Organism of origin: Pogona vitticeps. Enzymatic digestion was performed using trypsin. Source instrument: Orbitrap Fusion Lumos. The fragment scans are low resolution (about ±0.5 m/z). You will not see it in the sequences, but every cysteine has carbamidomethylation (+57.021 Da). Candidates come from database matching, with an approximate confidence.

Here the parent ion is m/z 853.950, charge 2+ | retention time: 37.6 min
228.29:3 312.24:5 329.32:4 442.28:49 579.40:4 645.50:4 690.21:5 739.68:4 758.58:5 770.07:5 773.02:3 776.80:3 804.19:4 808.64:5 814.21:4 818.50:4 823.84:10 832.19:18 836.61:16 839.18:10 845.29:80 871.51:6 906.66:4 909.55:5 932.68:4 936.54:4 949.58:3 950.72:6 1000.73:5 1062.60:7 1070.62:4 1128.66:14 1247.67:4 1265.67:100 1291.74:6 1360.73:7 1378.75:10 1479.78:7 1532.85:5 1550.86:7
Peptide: ARVDHGAEIITQSPGR
Reliability: 99%
Modifications: none
Molecular formula: C71H119N25O24
Monoisotopic mass: 1705.8860 Da
Matched intensity: 76%
Backbone bonds with an ion: 10 of 15
From protein: Microtubule-associated protein (MAP2, A0A6J0SJ26)
Protein positions: 1925-1940
Residues the ladder does not order: A1-R2, V3-D4, G6-A7, T11-Q12, P14-G15
Fragment ions:
228.29: b2
312.24: y3-NH3
329.32: y3
442.28: b4
579.40: b5
645.50: y6
758.58: y7
836.61: b8
845.29: prec-H2O^2
871.51: y8
949.58: b9
1000.73: y9
1062.60: b10
1128.66: y11
1247.67: y12-H2O
1265.67: y12
1291.74: b12
1360.73: b13-H2O
1378.75: b13
1479.78: y14
1532.85: b15